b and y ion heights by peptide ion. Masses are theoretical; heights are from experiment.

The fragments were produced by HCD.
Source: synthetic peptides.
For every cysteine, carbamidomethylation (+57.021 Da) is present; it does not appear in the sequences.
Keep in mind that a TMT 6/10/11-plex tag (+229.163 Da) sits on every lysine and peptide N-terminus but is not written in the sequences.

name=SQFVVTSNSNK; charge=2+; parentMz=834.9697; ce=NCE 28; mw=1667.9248
        mz  Rel. Int. annotation
   317.202        270         b1
   376.276        300         y1
   445.261        410         b2
   490.319        160         y2
   577.351        200         y3
   592.329        470         b3
   691.394       1000         y4
   778.426        420         y5
   790.466        760         b5
   879.473        840         y6
   891.514        310         b6
   978.542        740         y7
  1077.610        310         y8
  1092.589         90         b8
  1179.621         80         b9
  1224.679        180         y9
  1293.664         90        b10

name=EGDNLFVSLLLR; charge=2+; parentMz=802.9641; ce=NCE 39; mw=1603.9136
        mz  Rel. Int. annotation
   175.119       1000         y1
   288.203        110         y2
   359.213        370         b1
   401.287         80         y3
   416.234         70         b2
   514.371         70         y4
   531.261        930         b3
   601.403        140         y5
   645.304        370         b4
   700.472        130         y6
   758.388        710         b5
   847.540        200         y7
   905.457        510         b6
   960.624        120         y8
  1004.525        220         b7
  1074.667        560         y9
  1091.557        230         b8
  1189.694         30        y10
  1204.641        140         b9
  1246.715        260        y11
  1317.725        110        b10
  1430.809        100        b11

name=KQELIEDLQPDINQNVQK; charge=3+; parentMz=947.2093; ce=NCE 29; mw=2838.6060
        mz  Rel. Int. annotation
   358.247         10       b2++
   376.276        160         y1
   422.768        110       b3++
   479.310        140       b4++
   504.334        270         y2
   535.852        130       b5++
   587.428         30         b1
   600.374        140       b6++
   603.403        140         y3
   642.859        200       y9++
   657.887       1000       b7++
   714.429        410       b8++
   717.446        190         y4
   778.458        770       b9++
   826.985         10      b10++
   844.529         50         b3
   845.504        120         y5
   884.498        160      b11++
   941.040         30      b12++
   957.613         60         b4
   959.547        230         y6
   998.062         30      b13++
  1062.091         20      b14++
  1070.697         80         b5
  1072.631        100         y7
  1119.113         20      b15++
  1168.647         20      b16++
  1187.658         50         y8
  1199.740         60         b6
  1284.711        640         y9
  1314.767        180         b7
  1412.770         30        y10
  1427.851        130         b8
  1525.854         30        y11
  1555.910        240         b9
  1767.989         20        b11

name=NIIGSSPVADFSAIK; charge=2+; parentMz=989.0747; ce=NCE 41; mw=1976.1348
        mz  Rel. Int. annotation
   344.213       1000         b1
   376.276        440         y1
   457.297        570         b2
   489.360        170         y2
   560.397        100         y3
   570.381        230         b3
   627.403        140         b4
   647.429         90         y4
   714.435        120         b5
   794.497        110         y5
   801.467        100         b6
   909.524         30         y6
   997.588         30         b8
  1068.625         10         b9
  1176.683         30         y9
  1183.652         30        b10
  1407.768         10        y12

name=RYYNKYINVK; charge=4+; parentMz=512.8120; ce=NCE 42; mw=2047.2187
        mz  Rel. Int. annotation
   193.639        120       b1++
   275.171         20       b2++
   376.276       1000         y1
   395.238        160      b5+++
   413.724         70       b4++
   449.592        250      b6+++
   475.344        390         y2
   487.287         90      b7+++
   525.301        200      b8+++
   589.387        600         y3
   592.353        130       b5++
   673.885        190       b6++
   702.471        180         y4
   712.398         30         b3
   730.427         70       b7++
   750.453         30       y8++
   787.448        200       b8++
   826.441         80         b4
   831.985         40       y9++
   865.534         60         y5

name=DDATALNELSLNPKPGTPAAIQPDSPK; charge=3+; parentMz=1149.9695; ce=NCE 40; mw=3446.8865
        mz  Rel. Int. annotation
   345.197        230         b1
   376.276        470         y1
   460.224        640         b2
   473.328        820         y2
   531.261        250         b3
   560.361       1000         y3
   632.309        450         b4
   703.346        730         b5
   754.420         70      y13++
   772.440        890         y5
   816.430        530         b6
   900.499        120         y6
   930.473        370         b7
   971.038        150      b14++
   981.575         60      y15++
  1013.583         70         y7
  1038.596         30      y16++
  1059.516        540         b8
  1084.620        100         y8
  1098.599         40      b17++
  1172.600        250         b9
  1252.710        160        y10
  1259.632        180        b10
  1372.716         40        b11
  1486.759        160        b12
  1507.832        150        y13

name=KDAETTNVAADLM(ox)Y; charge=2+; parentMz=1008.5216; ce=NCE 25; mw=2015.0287
        mz  Rel. Int. annotation
   329.117        250         y2
   442.201         90         y3
   557.228         40         y4
   587.428         30         b1
   609.840         60       b7++
   628.265         60         y5
   659.374        170       b8++
   694.893        210       b9++
   699.302         80         y6
   702.455        110         b2
   730.411        240      b10++
   773.492         10         b3
   787.925       1000      b11++
   798.370         20         y7
   844.467        650      b12++
   902.535         50         b4
   912.413         10         y8
   917.985        640      b13++
  1003.582         30         b5
  1104.630         40         b6
  1114.509         10        y10
  1218.673         80         b7
  1314.588         20        y12
  1317.741        190         b8
  1388.779        150         b9
  1459.816        100        b10
  1574.843         80        b11
  1687.927         60        b12

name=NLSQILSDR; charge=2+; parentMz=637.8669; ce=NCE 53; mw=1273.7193
        mz  Rel. Int. annotation
   175.119       1000         y1
   290.146         70         y2
   344.213        840         b1
   377.178         70         y3
   457.297        340         b2
   490.262         40         y4
   544.329        350         b3
   603.346         20         y5
   672.388        200         b4
   785.472         10         b5
   818.437         10         y7

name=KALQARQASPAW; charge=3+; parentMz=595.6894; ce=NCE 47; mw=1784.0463
        mz  Rel. Int. annotation
   205.097        530         y1
   276.134        340         y2
   294.218        420       b1++
   329.736        480       b2++
   373.187        180         y3
   386.278        610       b3++
   450.308       1000       b4++
   460.219         30         y4
   485.826        470       b5++
   563.877        600       b6++
   587.428        240         b1
   627.906        130       b7++
   658.465        150         b2
   663.424        100       b8++
   706.941         90       b9++
   755.467         20      b10++
   771.549        110         b3
   886.453         30         y8
   899.608         80         b4
   970.645         90         b5
  1014.512         30         y9
  1126.746         20         b6
  1127.596         20        y10
  1198.633         50        y11

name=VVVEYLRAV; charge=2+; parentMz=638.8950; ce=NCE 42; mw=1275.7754
        mz  Rel. Int. annotation
   118.086        110         y1
   189.123        110         y2
   329.239        820         b1
   345.224        130         y3
   428.307        600         b2
   458.309         70         y4
   527.375        420         b3
   544.837        170       b7++
   580.355         10       b8++
   621.372        290         y5
   656.418       1000         b4
   750.414        120         y6
   819.481        360         b5
   849.483        180         y7
   932.565        100         b6
   948.551        240         y8